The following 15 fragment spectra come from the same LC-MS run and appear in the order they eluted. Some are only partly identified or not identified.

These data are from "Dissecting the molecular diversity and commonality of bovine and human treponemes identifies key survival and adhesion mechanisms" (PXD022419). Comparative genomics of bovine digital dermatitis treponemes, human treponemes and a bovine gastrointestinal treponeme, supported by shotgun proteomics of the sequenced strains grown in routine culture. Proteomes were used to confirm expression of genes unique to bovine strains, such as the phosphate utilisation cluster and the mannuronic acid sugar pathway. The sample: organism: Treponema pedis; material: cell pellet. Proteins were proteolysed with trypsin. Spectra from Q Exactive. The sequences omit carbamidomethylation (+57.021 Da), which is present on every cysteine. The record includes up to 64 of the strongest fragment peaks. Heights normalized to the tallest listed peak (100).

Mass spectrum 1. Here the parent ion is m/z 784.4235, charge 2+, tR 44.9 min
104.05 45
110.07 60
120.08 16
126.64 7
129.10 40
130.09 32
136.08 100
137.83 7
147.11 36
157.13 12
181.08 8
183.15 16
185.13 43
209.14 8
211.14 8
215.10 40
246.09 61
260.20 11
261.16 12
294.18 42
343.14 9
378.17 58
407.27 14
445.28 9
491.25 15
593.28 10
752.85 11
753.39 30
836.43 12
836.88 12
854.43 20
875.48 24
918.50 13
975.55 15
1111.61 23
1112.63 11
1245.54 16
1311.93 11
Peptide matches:
#1 MNPIHVTSEIGQLK with an M+1 precursor (prob. 0.99)
Peaks accounted for:
- 147.11: y1
- 260.20: y2
- 445.28: y4
- 875.48: y8
- 1111.61: y10
- 246.09: b2
- 343.14: b3
- 593.28: b5
- 129.10: y1-H2O
- 130.09: y1-NH3
- 104.05: M immonium
- 110.07: H immonium

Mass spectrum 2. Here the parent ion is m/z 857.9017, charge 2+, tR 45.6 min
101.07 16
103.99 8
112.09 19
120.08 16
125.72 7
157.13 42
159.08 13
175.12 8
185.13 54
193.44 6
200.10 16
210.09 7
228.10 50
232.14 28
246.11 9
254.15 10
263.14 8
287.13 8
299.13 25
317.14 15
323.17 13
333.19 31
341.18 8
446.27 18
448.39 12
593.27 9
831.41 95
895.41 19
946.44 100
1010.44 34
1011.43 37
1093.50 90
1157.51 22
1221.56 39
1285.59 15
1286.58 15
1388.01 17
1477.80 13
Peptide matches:
#1 IASSAQFN(deam)GM(ox)NMLTGR (prob. 0.65)
#2 IASSAQFN(deam)GMNM(ox)LTGR (prob. 0.30)
Localization is not certain.
Peaks accounted for (first sequence):
- 175.12: y1
- 232.14: y2
- 333.19: y3
- 446.27: y4
- 895.41: y8
- 1010.44: y9
- 1157.51: y10
- 1285.59: y11
- 185.13: b2
- 831.41: y8-CH4SO
- 946.44: y9-CH4SO
- 1093.50: y10-CH4SO
- 1221.56: y11-CH4SO
- 254.15: b3-H2O
- 341.18: b4-H2O
- 157.13: a2
- 228.10: internal ASS-H2O
- 246.11: internal ASS
- 287.13: internal SAQ
- 317.14: internal ASSA
- 101.07: Q immonium
- 120.08: F immonium

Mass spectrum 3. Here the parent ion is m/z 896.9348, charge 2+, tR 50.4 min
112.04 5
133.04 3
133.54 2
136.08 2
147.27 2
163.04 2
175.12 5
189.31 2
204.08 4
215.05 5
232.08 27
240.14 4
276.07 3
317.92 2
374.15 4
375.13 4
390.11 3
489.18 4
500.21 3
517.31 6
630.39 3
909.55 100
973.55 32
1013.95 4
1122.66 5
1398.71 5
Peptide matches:
#1 ACVDCNVPM(ox)VLAGTIR with an M+1 precursor (prob. 0.90)
Peaks accounted for:
- 175.12: y1
- 517.31: y5
- 630.39: y6
- 973.55: y9
- 232.08: b2
- 909.55: y9-CH4SO
- 1122.66: y11-CH4SO
- 204.08: a2
- 374.15: internal CNV
- 375.13: internal CVD
- 390.11: internal DCN
- 489.18: internal VDCN
- 133.04: C(cam) immonium

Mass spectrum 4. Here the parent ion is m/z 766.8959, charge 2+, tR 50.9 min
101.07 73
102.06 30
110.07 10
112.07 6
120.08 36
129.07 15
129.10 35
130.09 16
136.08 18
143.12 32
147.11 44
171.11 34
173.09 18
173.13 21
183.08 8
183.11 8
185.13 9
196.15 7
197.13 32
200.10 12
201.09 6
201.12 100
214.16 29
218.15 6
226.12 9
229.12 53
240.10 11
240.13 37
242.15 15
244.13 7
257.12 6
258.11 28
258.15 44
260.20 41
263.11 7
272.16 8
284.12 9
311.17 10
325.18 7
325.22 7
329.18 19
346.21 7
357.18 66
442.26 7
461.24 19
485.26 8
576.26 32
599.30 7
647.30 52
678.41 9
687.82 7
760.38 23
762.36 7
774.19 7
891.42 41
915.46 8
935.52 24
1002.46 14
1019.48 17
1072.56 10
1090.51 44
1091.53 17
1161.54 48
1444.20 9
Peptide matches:
#1 GLSLAAQMLADDQAK with an M+1 precursor (prob. 0.99)
Peaks accounted for:
- 147.11: y1
- 218.15: y2
- 346.21: y3
- 461.24: y4
- 576.26: y5
- 647.30: y6
- 760.38: y7
- 891.42: y8
- 1019.48: y9
- 1090.51: y10
- 1161.54: y11
- 171.11: b2
- 258.15: b3
- 442.26: b5
- 129.10: y1-H2O
- 130.09: y1-NH3
- 201.12: y2-NH3
- 329.18: y3-NH3
- 1002.46: y9-NH3
- 240.13: b3-H2O
- 143.12: a2
- 185.13: internal LA
- 200.10: internal AQ
- 272.16: internal SLA

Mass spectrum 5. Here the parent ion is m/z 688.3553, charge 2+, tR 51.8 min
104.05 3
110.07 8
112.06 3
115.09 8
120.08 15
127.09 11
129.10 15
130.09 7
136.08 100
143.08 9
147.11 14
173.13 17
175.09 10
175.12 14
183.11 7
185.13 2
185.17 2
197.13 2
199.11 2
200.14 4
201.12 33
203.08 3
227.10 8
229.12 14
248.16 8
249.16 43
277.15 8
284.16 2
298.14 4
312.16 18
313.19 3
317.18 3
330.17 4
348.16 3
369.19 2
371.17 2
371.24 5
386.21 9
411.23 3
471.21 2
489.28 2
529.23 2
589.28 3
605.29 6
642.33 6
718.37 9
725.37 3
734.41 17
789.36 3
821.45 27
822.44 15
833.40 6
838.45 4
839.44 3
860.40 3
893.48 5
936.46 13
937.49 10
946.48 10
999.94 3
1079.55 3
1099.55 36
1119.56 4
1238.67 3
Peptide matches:
#1 DLTVIDIGGQDTK with an M+1 precursor (prob. 0.90)
Peaks accounted for:
- 147.11: y1
- 248.16: y2
- 605.29: y6
- 718.37: y7
- 833.40: y8
- 946.48: y9
- 229.12: b2
- 330.17: b3
- 129.10: y1-H2O
- 130.09: y1-NH3
- 312.16: b3-H2O
- 411.23: b4-H2O
- 201.12: a2

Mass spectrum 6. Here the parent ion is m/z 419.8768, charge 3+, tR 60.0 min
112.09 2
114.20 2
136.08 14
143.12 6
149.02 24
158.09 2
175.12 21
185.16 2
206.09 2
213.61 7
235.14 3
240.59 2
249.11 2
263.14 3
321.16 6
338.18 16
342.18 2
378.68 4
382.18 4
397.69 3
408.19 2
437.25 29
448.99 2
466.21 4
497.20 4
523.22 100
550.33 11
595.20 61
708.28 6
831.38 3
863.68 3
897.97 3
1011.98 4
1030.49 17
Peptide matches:
#1 GGIVDDLLVYR, carrying a calcium ion in place of two protons (+37.947 Da) at an undetermined site (prob. 0.90)
Peaks accounted for:
- 175.12: y1
- 338.18: y2
- 437.25: y3
- 550.33: y4
- 466.21: y7++
- 1030.49: y8
- 595.20: b6
- 708.28: b7
- 158.09: y1-NH3
- 321.16: y2-NH3
- 235.14: internal VY-CO
- 263.14: internal VY
- 112.09: R-NH3 immonium
- 136.08: Y immonium

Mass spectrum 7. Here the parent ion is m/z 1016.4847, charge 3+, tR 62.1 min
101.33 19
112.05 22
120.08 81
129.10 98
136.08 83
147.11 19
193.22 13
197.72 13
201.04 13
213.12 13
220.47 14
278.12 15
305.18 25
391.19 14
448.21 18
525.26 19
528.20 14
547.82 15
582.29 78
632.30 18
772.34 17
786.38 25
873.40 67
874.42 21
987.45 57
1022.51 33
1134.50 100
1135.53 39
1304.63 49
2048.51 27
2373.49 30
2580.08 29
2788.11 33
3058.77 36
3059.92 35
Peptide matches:
#1 TKYAADATSLINDDNFGIFNSGFGGYGTK with an M+3 precursor (prob. 0.85)
Peaks accounted for:
- 147.11: y1
- 305.18: y3
- 525.26: y5
- 582.29: y6
- 786.38: y8
- 873.40: y9
- 987.45: y10
- 1134.50: y11
- 1304.63: y13
- 1022.51: b10
- 129.10: y1-H2O
- 213.12: b2-NH3
- 632.30: b6-H2O
- 120.08: F immonium
- 136.08: Y immonium

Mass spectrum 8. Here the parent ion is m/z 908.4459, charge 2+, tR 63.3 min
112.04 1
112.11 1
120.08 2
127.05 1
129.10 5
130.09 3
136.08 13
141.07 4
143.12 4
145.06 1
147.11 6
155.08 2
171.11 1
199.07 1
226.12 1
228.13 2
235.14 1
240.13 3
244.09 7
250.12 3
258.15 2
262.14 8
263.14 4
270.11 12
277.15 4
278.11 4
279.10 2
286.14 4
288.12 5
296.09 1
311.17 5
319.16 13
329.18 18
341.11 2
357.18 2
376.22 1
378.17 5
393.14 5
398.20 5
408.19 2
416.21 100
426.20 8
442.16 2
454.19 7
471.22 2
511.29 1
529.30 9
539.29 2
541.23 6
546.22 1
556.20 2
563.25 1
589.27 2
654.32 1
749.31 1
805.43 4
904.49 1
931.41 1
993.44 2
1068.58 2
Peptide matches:
#1 AN(deam)GINYDYVYLIPGDK (prob. 0.95)
Peaks accounted for:
- 147.11: y1
- 262.14: y2
- 319.16: y3
- 416.21: y4
- 529.30: y5
- 244.09: b3
- 357.18: b4
- 471.22: b5
- 749.31: b7
- 129.10: y1-H2O
- 130.09: y1-NH3
- 398.20: y4-H2O
- 511.29: y5-H2O
- 454.19: b5-NH3
- 993.44: b9-H2O
- 329.18: a4
- 143.12: internal GI-CO
- 155.08: internal PG
- 171.11: internal GI
- 228.13: internal IN
- 235.14: internal YV-CO
- 250.12: internal NY-CO
- 263.14: internal YV
- 270.11: internal PGD
- 277.15: internal YL
- 278.11: internal NY
- 279.10: internal YD
- 286.14: internal N(deam)GI
- 376.22: internal VYL
- 378.17: internal DYV
- 393.14: internal NYD
- 442.16: internal YDY
- 539.29: internal YVYL
- 541.23: internal YDYV
- 556.20: internal NYDY
- 136.08: Y immonium

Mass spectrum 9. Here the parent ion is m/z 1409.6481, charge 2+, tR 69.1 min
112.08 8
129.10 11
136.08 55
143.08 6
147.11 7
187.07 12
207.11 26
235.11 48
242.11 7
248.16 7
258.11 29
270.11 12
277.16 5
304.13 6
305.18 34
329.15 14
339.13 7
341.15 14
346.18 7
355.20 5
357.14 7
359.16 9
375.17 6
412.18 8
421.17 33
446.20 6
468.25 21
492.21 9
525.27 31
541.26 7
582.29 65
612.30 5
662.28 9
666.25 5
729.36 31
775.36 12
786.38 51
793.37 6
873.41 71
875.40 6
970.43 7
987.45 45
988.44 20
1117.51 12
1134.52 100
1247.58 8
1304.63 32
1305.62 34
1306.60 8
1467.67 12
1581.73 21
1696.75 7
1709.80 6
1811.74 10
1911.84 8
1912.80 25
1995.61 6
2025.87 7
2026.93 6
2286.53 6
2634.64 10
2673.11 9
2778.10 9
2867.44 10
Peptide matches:
#1 YAADATSLIN(deam)DDNFGIFNSGFGGYGTK with an M+2 precursor (prob. 0.35)
#2 YAADATSLINDDN(deam)FGIFNSGFGGYGTK with an M+2 precursor (prob. 0.30)
#3 YAADATSLINDDNFGIFNSGFGGYGTK with an M+3 precursor (prob. 0.20)
The extra dalton could be deamidation or an isotope peak.
Peaks accounted for (first sequence):
- 147.11: y1
- 248.16: y2
- 305.18: y3
- 468.25: y4
- 525.27: y5
- 582.29: y6
- 729.36: y7
- 786.38: y8
- 873.41: y9
- 987.45: y10
- 1134.52: y11
- 1304.63: y13
- 235.11: b2
- 421.17: b4
- 492.21: b5
- 793.37: b8
- 129.10: y1-H2O
- 970.43: y10-NH3
- 662.28: b7-H2O
- 775.36: b8-H2O
- 207.11: a2
- 143.08: internal AA
- 187.07: internal AD
- 258.11: internal AAD
- 329.15: internal AADA
- 359.16: internal ADAT
- 136.08: Y immonium
- 1305.62: y13 M+1

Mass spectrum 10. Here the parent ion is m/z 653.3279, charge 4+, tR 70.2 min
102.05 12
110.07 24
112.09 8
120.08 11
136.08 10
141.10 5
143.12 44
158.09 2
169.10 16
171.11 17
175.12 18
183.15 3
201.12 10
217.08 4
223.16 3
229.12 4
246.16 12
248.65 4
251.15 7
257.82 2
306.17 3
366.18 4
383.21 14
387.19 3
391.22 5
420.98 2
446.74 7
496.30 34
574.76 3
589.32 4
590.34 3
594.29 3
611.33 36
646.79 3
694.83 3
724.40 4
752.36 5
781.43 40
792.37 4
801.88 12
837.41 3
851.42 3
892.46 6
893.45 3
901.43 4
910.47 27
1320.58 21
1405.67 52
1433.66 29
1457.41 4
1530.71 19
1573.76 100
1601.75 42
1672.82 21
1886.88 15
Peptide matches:
#1 GITDIAFTVGYSGLPAVEGLDLHAR with a calcium ion in place of two protons (+37.947 Da) (unlocalised) (prob. 0.90)
Peaks accounted for:
- 175.12: y1
- 246.16: y2
- 383.21: y3
- 496.30: y4
- 248.65: y4++
- 611.33: y5
- 306.17: y5++
- 781.43: y7
- 391.22: y7++
- 910.47: y8
- 589.32: y11++
- 171.11: b2
- 1320.58: b13
- 1433.66: b14
- 1530.71: b15
- 1601.75: b16
- 1886.88: b19
- 158.09: y1-NH3
- 366.18: y3-NH3
- 594.29: y5-NH3
- 892.46: y8-H2O
- 893.45: y8-NH3
- 446.74: y8-H2O++
- 143.12: a2
- 1405.67: a14
- 1573.76: a16
- 141.10: internal PA-CO
- 169.10: internal PA
- 201.12: internal TV
- 223.16: internal LH-CO
- 229.12: internal VE
- 251.15: internal LH
- 102.05: E immonium
- 110.07: H immonium
- 112.09: R-NH3 immonium
- 120.08: F immonium
- 136.08: Y immonium

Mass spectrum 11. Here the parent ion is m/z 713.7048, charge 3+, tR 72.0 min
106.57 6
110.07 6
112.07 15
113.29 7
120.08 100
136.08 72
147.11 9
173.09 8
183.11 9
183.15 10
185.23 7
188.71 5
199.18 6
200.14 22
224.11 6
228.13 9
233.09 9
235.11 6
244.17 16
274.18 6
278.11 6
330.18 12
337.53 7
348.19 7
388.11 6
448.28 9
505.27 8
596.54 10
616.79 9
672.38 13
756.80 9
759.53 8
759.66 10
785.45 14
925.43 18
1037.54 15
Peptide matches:
#1 NLTNNLVSPLFGSFENFPK with an M+1 precursor (prob. 0.85)
Peaks accounted for:
- 147.11: y1
- 244.17: y2
- 505.27: y4
- 925.43: y8
- 228.13: b2
- 200.14: a2
- 120.08: F immonium

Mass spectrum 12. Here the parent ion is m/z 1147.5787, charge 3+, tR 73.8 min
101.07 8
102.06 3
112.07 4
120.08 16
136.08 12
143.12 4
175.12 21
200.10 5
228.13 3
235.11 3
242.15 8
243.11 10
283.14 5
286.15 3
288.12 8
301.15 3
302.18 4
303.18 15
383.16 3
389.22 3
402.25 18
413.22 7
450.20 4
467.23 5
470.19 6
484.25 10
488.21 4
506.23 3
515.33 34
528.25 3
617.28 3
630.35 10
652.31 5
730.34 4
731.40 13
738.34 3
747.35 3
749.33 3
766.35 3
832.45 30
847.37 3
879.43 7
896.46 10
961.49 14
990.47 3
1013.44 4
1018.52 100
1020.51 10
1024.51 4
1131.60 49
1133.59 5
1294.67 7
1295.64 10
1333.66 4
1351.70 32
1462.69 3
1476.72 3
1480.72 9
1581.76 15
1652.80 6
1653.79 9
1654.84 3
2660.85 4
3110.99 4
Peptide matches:
#1 LNQASTNAQNGISFIQTTEGYLQETTDIVQR (prob. 0.90)
Peaks accounted for:
- 175.12: y1
- 303.18: y2
- 402.25: y3
- 515.33: y4
- 630.35: y5
- 731.40: y6
- 832.45: y7
- 961.49: y8
- 1652.80: y14
- 228.13: b2
- 286.15: y2-NH3
- 288.12: internal TEG
- 389.22: internal FIQ
- 413.22: internal QNGI
- 101.07: Q immonium
- 102.06: E immonium
- 120.08: F immonium
- 136.08: Y immonium
- 1653.79: y14 M+1

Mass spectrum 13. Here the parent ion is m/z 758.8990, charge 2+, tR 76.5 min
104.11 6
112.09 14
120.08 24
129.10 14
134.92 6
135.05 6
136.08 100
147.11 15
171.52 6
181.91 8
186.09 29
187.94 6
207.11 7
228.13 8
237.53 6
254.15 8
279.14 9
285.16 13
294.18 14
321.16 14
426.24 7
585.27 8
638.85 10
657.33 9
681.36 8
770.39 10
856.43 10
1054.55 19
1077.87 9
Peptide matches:
#1 GGAYLGNILSEFFK with an M+1 precursor (prob. 0.90)
Peaks accounted for:
- 147.11: y1
- 294.18: y2
- 657.33: y5
- 770.39: y6
- 1054.55: y9
- 186.09: b3
- 129.10: y1-H2O
- 228.13: internal NI
- 285.16: internal LGN
- 120.08: F immonium
- 136.08: Y immonium

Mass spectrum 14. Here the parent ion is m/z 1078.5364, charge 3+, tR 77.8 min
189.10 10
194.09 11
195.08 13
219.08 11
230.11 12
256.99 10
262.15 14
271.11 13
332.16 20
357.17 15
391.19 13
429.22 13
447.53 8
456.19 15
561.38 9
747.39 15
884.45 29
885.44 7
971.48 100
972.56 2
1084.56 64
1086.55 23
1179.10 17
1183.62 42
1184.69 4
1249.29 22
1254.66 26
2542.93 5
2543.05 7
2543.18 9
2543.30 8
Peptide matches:
#1 QTGWAM(ox)LASNSVQEVMDLAVISHAATLESR with an M+2 precursor (prob. 0.60)
#2 QTGWAMLASNSVQEVM(ox)DLAVISHAATLESR with an M+2 precursor (prob. 0.25)
Localization is not certain.
Peaks accounted for (first sequence):
- 262.15: y2
- 391.19: y3
- 747.39: y7
- 884.45: y8
- 971.48: y9
- 1084.56: y10
- 1183.62: y11
- 1254.66: y12
- 1179.10: y22++
- 230.11: b2
- 456.19: b4-NH3
- 219.08: internal AM(ox)
- 332.16: internal AM(ox)L
- 357.17: internal VQE

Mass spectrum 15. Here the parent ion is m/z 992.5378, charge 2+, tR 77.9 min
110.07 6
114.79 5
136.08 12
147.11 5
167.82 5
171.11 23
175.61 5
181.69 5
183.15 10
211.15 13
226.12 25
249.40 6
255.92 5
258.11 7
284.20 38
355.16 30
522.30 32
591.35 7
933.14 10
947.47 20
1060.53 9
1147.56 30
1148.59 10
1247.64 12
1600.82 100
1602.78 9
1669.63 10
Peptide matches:
#1 IGLVPQEVSLFYDFTVR with an M+1 precursor (prob. 0.90)
Peaks accounted for:
- 522.30: y4
- 947.47: y7
- 1060.53: y8
- 1147.56: y9
- 1600.82: y13
- 171.11: b2
- 284.20: b3
- 591.35: b6-NH3
- 226.12: internal PQ
- 258.11: internal QE
- 355.16: internal PQE
- 136.08: Y immonium